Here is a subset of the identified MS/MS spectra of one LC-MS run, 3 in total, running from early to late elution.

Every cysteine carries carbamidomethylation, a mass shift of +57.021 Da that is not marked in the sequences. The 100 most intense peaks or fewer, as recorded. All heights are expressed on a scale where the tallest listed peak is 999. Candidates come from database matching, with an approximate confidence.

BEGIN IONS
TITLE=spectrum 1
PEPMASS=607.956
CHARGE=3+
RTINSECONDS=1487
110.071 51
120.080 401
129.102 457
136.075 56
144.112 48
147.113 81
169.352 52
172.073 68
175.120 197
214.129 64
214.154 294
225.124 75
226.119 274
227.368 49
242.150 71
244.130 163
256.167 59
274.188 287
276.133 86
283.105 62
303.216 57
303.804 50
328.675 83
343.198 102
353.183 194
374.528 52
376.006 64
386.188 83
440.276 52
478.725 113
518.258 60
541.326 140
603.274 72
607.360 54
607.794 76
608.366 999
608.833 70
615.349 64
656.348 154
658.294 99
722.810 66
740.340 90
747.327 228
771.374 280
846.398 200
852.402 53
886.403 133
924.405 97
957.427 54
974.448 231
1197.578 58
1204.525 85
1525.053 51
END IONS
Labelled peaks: 147.11 y1, 303.22 y2, 440.28 y3, 541.33 y4, 656.35 y5, 328.68 y5(2+), 771.37 y6, 386.19 y6(2+), 886.40 y7, 1204.53 y10, 740.34 y12(2+), 244.13 b2, 343.20 b3, 129.10 y1-18, 658.29 y11-17(2+), 226.12 b2-18, 110.07 imm(H), 120.08 imm(F)
Peptide candidates: {"DKVFQGNFDN(deam)DTHRK": "99%"}
Modifications: deamidation on N10

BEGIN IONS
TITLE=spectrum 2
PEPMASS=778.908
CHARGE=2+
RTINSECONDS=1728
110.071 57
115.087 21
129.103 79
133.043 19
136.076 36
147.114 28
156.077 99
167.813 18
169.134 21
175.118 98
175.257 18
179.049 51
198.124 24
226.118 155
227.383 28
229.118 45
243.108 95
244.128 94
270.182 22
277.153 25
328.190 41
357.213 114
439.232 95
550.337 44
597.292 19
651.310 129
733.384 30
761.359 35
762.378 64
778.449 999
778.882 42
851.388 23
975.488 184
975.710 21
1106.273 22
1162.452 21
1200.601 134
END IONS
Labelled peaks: 156.08 y1, 243.11 y2, 439.23 y4, 651.31 y6, 975.49 y9, 1200.60 y11, 244.13 b2, 357.21 b3, 761.36 y7-18, 226.12 b2-18, 110.07 imm(H)
Peptide candidates: {"DKLPQPVQPDPVSH": "99%"}
Modifications: none

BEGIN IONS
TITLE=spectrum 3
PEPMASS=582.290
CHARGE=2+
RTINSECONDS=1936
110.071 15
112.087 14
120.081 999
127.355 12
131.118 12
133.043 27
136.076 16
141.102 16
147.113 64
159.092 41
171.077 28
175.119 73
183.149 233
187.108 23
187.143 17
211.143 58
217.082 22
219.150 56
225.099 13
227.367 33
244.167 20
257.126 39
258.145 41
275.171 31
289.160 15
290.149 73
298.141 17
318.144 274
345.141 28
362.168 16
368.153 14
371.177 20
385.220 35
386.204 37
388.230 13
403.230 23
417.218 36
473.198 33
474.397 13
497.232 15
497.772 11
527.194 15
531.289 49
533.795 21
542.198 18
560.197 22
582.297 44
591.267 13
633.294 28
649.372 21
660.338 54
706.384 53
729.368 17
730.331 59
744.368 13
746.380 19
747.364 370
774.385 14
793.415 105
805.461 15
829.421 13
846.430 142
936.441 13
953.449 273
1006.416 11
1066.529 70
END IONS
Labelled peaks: 147.11 y1, 275.17 y2, 403.23 y3, 531.29 y4, 660.34 y5, 747.36 y6, 846.43 y7, 171.08 b2, 318.14 b3, 417.22 b4, 633.29 b6, 258.15 y2-17, 385.22 y3-18, 386.20 y3-17, 730.33 y6-17, 290.15 a3, 187.11 internal VS, 217.08 internal SE, 257.13 internal QQ, 345.14 internal SEQ, 473.20 internal SEQQ, 120.08 imm(F)
Peptide candidates: {"(fo)-AAFVSEQQQK": "90%"}
Modifications: formylation on the N-terminus

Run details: This sample is of Homo sapiens origin. Protease used: trypsin. The instrument in this experiment was Q Exactive HF.